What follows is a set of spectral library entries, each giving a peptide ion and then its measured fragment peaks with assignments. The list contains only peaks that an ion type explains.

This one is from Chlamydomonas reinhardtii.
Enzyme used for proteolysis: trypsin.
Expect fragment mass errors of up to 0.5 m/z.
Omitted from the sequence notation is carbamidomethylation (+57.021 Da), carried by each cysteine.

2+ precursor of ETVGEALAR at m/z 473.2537
175.03 90 y1
213.09 55 b2-H2O
231.09 42 b2
246.11 302 y2
312.07 148 b3-H2O
358.28 269 y7^2
359.17 393 y3
360.22 51 y3 iso1
369.15 159 b4-H2O
430.24 999 y4
431.23 223 y4 iso1
464.06 866 p-H2O^2
498.16 390 b5-H2O
499.13 67 b5-H2O iso1
559.31 102 y5
560.21 43 y5 iso1
569.15 230 b6-H2O
570.14 74 b6-H2O iso1
616.35 439 y6
682.27 171 b7-H2O
715.33 147 y7
716.40 53 y7 iso1
753.34 90 b8-H2O
ID confidence: 99%